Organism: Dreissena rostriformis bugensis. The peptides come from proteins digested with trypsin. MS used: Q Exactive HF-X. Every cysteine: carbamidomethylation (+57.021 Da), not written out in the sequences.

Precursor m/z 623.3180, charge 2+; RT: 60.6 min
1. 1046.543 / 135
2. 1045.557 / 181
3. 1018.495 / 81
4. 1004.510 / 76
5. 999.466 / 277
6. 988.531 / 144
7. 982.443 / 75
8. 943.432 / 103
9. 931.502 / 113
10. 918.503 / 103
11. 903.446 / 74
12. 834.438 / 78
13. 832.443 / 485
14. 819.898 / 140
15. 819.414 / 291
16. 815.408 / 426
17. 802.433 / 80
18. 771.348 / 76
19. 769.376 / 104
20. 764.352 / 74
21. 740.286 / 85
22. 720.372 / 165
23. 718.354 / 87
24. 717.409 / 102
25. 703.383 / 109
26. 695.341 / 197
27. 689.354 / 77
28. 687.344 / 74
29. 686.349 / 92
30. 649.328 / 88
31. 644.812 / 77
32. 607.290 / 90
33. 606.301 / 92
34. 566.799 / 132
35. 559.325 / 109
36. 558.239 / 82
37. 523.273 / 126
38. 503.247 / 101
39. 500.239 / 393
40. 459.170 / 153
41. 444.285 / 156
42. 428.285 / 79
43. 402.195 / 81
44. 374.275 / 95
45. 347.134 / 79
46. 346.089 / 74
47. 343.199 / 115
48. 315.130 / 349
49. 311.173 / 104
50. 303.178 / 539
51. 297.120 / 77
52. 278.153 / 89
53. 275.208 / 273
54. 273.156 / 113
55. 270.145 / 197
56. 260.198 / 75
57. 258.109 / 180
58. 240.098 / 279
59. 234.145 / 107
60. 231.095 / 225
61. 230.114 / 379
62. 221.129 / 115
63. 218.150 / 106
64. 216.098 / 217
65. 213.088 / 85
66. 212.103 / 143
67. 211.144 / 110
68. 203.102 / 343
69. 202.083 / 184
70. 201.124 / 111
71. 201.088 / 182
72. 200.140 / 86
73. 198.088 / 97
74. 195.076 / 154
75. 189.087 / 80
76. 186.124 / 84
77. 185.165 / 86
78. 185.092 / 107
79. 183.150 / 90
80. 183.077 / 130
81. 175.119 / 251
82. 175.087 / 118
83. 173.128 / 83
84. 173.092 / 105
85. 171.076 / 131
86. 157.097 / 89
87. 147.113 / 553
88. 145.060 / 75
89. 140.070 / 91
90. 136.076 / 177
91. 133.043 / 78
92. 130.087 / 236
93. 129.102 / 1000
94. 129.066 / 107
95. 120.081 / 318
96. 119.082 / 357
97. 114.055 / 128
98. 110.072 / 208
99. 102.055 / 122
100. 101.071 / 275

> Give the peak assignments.
| m/z | ion |
|---|---|
| 147.113 | y1 +K |
| 275.208 | y2 +K |
| 374.275 | y3 +V |
| 717.409 | y6 +DDL |
| 832.443 | y7 +D |
| 931.502 | y8 +V |
| 988.531 | y9 +G |
| 1045.557 | y10 +G |
| 523.273 | y10^2+ |
| 566.799 | y11^2+ +S |
| 114.055 | b1 +[Acetyl]-A |
| 201.088 | b2 +S |
| 258.109 | b3 +G |
| 315.130 | b4 +G |
| 129.102 | y1-H2O |
| 130.087 | y1-NH3 |
| 815.408 | y7-NH3 |
| 183.077 | b2-H2O |
| 240.098 | b3-H2O |
| 297.120 | b4-H2O |
| 173.092 | a2 |
| 230.114 | a3 |
| 202.083 | int SGG |
| 346.089 | int DDD |
| 459.170 | int DDDL |

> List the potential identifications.
[Acetyl]-ASGGVDDDLVKK
Probability correct: 99%